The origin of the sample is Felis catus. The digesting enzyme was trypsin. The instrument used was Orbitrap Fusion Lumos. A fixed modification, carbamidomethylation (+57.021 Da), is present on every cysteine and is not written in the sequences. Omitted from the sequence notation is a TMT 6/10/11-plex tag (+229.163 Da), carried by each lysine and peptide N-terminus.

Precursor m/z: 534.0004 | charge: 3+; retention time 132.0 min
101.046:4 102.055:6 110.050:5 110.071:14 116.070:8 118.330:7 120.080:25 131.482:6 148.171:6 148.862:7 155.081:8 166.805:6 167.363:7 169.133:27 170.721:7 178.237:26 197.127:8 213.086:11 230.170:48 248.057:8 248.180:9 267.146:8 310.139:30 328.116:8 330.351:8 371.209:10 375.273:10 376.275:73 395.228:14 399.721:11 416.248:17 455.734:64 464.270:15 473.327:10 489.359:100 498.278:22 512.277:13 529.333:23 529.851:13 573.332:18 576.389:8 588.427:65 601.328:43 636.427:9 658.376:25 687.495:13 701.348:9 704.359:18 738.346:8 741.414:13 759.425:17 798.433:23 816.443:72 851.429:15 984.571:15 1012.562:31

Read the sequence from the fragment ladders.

The uncharged mass of the precursor at m/z 534.0004 (3+) is 1598.979 Da.

The y series goes from the C-terminus, and its starting value is water plus a proton (19.018):
y1 376.275: +357.257 = K(+229.16)
y2 489.359: +113.084 = L/I
y3 588.427: +99.068 = V
y4 687.495: +99.068 = V
Between the last y ion and the whole peptide (MH+): 912.49 = a gap, left open

The b ions, taken from the N-terminus, build up from a proton (1.007):
b1 416.248: +415.241 = W with the terminal +229.16
b2 529.333: +113.085 = L/I
b3 658.376: +129.043 = E
b4 759.425: +101.049 = T
b5 816.443: +57.018 = G
b7 1012.562: +196.119 = a gap that may be P + V (this step gives no order)
Taking water and the last b ion from MH+ leaves 569.41 = a gap, left open

Across the two ladders, b 816.443 to the complement of y 687.495: 97.06 = P

Peptide: WIETGPVVLK | calculated mass: 1598.980 Da. Telling L from I takes more than these masses.

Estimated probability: 0.99
Peak annotations:
y1+	376.275
y2+	489.359
y3+	588.427
y4+	687.495
b1+	416.248
b2+	529.333
b3+	658.376
b4+	759.425
b5+	816.443
b7+	1012.562
b4-H2O+	741.414
b5-H2O+	798.433
a7+	984.571
GP internal	155.081
PV-CO internal	169.133
PV internal	197.127
Imm-E	102.055
whole tag	230.170